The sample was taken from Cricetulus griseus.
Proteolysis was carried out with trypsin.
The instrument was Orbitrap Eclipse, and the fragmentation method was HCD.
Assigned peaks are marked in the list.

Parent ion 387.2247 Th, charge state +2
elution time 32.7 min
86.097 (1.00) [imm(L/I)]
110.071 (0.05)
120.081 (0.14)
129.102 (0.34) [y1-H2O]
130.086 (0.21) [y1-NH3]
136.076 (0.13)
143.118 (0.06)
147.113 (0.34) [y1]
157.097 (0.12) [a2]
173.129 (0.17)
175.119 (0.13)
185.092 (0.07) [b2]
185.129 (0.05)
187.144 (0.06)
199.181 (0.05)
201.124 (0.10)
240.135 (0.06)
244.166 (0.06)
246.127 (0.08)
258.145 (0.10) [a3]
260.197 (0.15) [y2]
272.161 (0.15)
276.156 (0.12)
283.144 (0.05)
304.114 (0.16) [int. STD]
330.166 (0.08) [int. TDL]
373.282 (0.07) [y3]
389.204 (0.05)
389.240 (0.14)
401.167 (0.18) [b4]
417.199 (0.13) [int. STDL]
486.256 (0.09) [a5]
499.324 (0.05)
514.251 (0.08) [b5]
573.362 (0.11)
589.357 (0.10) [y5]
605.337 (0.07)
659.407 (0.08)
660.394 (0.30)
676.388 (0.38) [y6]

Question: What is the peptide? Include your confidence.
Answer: PSTDLLK - 99%

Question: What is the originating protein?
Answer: Sphingosine-1-phosphate lyase 1 (Sgpl1, A0A9J7F126), residues 2 to 8.